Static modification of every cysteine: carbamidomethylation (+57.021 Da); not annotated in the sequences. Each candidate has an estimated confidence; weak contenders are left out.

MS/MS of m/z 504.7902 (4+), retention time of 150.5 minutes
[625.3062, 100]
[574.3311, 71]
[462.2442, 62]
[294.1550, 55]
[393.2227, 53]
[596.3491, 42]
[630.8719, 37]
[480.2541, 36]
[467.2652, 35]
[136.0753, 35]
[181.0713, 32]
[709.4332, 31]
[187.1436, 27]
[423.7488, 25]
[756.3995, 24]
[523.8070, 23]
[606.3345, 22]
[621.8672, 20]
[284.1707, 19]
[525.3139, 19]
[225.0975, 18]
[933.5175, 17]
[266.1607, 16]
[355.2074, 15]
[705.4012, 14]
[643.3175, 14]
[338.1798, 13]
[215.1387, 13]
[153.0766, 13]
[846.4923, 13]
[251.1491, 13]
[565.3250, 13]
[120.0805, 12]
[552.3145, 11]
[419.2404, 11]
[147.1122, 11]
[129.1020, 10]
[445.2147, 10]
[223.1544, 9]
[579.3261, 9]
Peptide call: [+43.0058]-HIVSYLLTLSHLAAVAHK (99%)
PTMs: carbamylation on the N-terminus
Theoretical neutral mass: 2015.1316 Da
Matched intensity: 92%
Protein: Probable arginine--tRNA ligase, mitochondrial (RARS2, Q5T160)
Position in protein: 520-537
Identified fragments:
mz,ion
147.1122,y1
284.1707,y2
355.2074,y3
525.3139,y5
596.3491,y6
709.4332,y7
846.4923,y8
423.7488,y8^2+
933.5175,y9
467.2652,y9^2+
523.8070,y10^2+
574.3311,y11^2+
630.8719,y12^2+
181.0713,b1
294.1550,b2
393.2227,b3
480.2541,b4
643.3175,b5
756.3995,b6
129.1020,y1-18
338.1798,y3-17
579.3261,y6-17
565.3250,y11-18^2+
621.8672,y12-18^2+
462.2442,b4-18
625.3062,b5-18
153.0766,a1
266.1607,a2
187.1436,internal-LT-28
215.1387,internal-LT
223.1544,internal-HL-28
225.0975,internal-SH
251.1491,internal-HL
136.0753,immonium Y

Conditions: Sample from Homo sapiens. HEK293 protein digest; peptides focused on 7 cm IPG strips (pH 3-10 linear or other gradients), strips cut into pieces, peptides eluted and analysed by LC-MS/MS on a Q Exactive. The peptides result from digestion with trypsin. Fragmentation = HCD.